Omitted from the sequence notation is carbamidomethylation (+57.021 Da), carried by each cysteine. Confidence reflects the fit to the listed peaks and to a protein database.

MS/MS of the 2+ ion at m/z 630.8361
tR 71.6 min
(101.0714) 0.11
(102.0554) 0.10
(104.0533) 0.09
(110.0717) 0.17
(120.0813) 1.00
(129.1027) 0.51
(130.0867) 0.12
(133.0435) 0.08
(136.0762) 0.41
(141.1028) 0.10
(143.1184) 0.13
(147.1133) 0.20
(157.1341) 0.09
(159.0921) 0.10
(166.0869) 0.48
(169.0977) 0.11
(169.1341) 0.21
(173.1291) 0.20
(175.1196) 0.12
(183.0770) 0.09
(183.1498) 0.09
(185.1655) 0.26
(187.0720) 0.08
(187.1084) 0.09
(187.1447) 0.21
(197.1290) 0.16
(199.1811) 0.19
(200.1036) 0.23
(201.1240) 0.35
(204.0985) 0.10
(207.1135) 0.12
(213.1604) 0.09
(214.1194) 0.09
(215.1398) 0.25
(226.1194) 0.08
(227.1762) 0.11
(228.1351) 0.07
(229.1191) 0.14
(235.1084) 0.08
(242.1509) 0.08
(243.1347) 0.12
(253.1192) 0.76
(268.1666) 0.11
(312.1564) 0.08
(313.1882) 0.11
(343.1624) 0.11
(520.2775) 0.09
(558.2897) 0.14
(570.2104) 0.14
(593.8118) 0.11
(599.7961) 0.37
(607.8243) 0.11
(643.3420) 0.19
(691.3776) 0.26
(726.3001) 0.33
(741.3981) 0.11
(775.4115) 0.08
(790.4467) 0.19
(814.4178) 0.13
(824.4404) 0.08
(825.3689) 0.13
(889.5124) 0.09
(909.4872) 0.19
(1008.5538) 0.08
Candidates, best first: {"LLGVCPTPAVSF": 0.80}
Neutral mass: 1259.658 Da
Fragment ions:
120.0813 → imm. F
133.0435 → imm. C(cam)
166.0869 → y1
199.1811 → a2
227.1762 → b2
235.1084 → y2-H2O
253.1192 → y2
268.1666 → int(PAV)
520.2775 → y5
741.3981 → b7
909.4872 → b9
1008.5538 → b10

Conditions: Conditions of this sample: organism: mouse cecal microbiota; treatment: 100% U-13C glucose labelling; medium: deoxygenated M9 medium with 0.3 g/L sodium thioglycolate; setting: anaerobic incubation. Protease: trypsin. MS2 spectra: HCD, acquired on Orbitrap Fusion Lumos.